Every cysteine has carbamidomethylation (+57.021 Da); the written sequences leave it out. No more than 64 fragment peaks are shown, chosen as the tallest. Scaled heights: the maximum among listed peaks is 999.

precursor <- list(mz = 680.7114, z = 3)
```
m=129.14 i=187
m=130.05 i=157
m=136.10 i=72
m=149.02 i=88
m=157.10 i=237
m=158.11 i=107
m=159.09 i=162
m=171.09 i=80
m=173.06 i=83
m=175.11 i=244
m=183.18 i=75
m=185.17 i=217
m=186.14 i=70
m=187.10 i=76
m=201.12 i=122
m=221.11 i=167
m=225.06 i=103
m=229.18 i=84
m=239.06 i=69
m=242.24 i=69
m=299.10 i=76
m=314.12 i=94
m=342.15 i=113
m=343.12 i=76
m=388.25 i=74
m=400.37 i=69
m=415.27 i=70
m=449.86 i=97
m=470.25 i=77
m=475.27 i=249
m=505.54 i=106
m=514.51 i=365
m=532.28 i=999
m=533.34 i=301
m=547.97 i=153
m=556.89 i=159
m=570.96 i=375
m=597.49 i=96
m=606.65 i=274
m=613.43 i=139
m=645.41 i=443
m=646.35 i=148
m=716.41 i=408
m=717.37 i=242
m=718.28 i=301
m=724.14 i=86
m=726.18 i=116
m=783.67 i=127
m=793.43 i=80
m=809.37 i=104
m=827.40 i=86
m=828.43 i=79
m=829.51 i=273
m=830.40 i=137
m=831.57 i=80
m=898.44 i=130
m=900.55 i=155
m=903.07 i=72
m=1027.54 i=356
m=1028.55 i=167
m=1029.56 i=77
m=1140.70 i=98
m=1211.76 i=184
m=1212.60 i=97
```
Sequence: GVANRDLTAELALALGSAAAR (confidence 99%)
Mods: none
Molecular formula: C86H150N28O29
Matched intensity: 70%
Bonds covered: 14 of 20
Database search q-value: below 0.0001
Organism: Mycolicibacterium smegmatis
Observed mass: 2039.112 Da
Order not fixed by the main ion series: G1-V2, A3-N4, R5-D6, L7-A9
Peak labels: a2 (129.14), b2 (157.10), y3(2+) (159.09), y1 (175.11), y2-NH3 (229.18), y3-H2O (299.10), b4 (342.15), y4 (388.25), y9(2+) (415.27), b9(2+) (449.86), a5 (470.25), y5 (475.27), b10(2+) (514.51), y6 (532.28), y6 M+1 (533.34), b11(2+) (570.96), b12-H2O(2+) (597.49), b12(2+) (606.65), b6 (613.43), y7 (645.41), y7 M+1 (646.35), y8 (716.41), y8 M+1 (717.37), b16(2+) (783.67), b8-H2O (809.37), b8 or b17(2+) (827.40), y9 (829.51), y9 M+1 (830.40), b9 (898.44), y10 (900.55), b10 (1027.54), b10 M+1 (1028.55), b11 (1140.70), b12 (1211.76), b12 M+1 (1212.60)

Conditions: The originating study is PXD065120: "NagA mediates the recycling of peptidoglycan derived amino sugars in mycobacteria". The sample originates from Mycolicibacterium smegmatis. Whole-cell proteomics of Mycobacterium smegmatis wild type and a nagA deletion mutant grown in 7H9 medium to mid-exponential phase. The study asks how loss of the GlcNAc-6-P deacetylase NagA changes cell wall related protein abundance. Sample details: material: whole cells; medium: Middlebrook 7H9; time: mid-exponential phase (OD600 0.8); genotype: wild type. Digestion protease: trypsin. Note that the instrument was Orbitrap Fusion. The fragment scans are low resolution (about ±0.5 m/z).